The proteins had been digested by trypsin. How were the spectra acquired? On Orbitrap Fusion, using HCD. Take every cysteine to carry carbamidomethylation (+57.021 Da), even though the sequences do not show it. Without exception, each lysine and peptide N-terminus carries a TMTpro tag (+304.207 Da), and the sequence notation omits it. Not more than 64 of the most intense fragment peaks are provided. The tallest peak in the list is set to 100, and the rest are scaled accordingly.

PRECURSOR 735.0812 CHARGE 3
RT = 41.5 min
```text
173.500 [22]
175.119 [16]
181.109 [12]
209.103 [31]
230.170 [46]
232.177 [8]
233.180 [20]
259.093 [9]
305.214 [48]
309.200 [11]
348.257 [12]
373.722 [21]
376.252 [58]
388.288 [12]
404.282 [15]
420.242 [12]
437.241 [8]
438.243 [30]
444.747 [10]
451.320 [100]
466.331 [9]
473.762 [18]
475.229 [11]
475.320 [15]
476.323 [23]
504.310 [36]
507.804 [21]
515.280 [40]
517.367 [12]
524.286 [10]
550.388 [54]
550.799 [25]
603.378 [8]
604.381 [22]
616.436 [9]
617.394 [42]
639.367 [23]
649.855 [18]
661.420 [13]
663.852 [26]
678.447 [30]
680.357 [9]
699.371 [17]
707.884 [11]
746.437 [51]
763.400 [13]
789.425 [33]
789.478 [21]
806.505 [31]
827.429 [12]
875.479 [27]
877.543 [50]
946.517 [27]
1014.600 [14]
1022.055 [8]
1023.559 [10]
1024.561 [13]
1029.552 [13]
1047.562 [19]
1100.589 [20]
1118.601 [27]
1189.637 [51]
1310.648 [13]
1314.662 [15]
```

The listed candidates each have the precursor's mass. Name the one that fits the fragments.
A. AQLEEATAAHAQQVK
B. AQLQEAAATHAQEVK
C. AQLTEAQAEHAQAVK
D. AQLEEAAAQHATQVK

Answer: A
Matching the b and y ions to the spectrum gives 20 for A, 6 for B, 6 for C and 11 for D.

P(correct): 99%
Peak labels: {"181.109": "AH-CO internal", "209.103": "AH internal", "259.093": "EE internal", "305.214": "whole tag", "348.257": "a1", "376.252": "b1", "451.320": "y1", "504.310": "b2", "507.804": "y6++", "550.388": "y2", "617.394": "b3", "661.420": "y3-NH3", "663.852": "b10++", "678.447": "y3", "699.371": "b11++", "746.437": "b4", "763.400": "b12++", "789.478": "y4-NH3", "806.505": "y4", "827.429": "b13++", "875.479": "b5", "877.543": "y5", "946.517": "b6", "1014.600": "y6", "1029.552": "b7-H2O", "1047.562": "b7", "1100.589": "b8-H2O", "1118.601": "b8", "1189.637": "b9"}